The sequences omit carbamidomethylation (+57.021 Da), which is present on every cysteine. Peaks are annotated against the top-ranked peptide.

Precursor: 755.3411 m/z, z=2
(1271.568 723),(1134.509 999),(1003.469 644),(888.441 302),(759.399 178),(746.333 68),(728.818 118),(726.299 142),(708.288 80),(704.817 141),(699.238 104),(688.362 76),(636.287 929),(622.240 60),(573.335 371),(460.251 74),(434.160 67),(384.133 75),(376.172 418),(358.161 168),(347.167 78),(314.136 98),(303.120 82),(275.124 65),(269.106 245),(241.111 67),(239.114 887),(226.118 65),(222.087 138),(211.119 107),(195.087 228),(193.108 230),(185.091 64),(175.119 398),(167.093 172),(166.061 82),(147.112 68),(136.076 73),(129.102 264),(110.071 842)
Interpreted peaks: 110.071 -> imm(H), 175.119 -> y1, 211.119 -> a2, 239.114 -> b2, 241.111 -> int. HM-CO, 269.106 -> int. HM, 275.124 -> int. HH, 347.167 -> y3, 358.161 -> b3-H2O, 376.172 -> b3, 384.133 -> int. HMD, 460.251 -> y4, 573.335 -> y5, 622.240 -> b5, 636.287 -> y11 2+, 688.362 -> y6, 704.817 -> y12 2+, 746.333 -> p-H2O 2+, 759.399 -> y7, 888.441 -> y8, 1003.469 -> y9, 1134.509 -> y10, 1271.568 -> y11
Possible peptides:
* THHMDEADILGDR [80%]
* THHMDEADLLGDR [20%]
I/L variants: identical fragment masses.

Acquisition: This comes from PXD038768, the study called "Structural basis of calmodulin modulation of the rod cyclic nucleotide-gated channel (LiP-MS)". This one is from Bos taurus. Experimental condition: material: rod outer segment membranes. The digesting enzyme was trypsin. These are HCD spectra acquired on Orbitrap Exploris 480.